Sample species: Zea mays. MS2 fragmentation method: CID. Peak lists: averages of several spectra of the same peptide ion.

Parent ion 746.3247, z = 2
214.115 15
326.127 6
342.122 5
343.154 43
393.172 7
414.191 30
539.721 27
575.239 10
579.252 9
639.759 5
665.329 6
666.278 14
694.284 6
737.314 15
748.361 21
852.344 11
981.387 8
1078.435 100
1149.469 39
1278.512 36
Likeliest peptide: NVEAPEDASWMDK
Match probability: 99%
Calculated mass: 1490.6348 Da | Bonds covered: 9 of 12 | Residues whose order the peaks leave open: N1-V2, M11-K13
Fragment ions:
214.115 15 b2
326.127 6 b3-NH3
342.122 5 internal-PED
343.154 43 b3
393.172 7 y3
414.191 30 b4
539.721 27 y9++
575.239 10 y10++
579.252 9 y4
639.759 5 y11++
665.329 6 none
666.278 14 y5
694.284 6 none
737.314 15 y6
748.361 21 none
852.344 11 y7
981.387 8 y8
1078.435 100 y9
1149.469 39 y10
1278.512 36 y11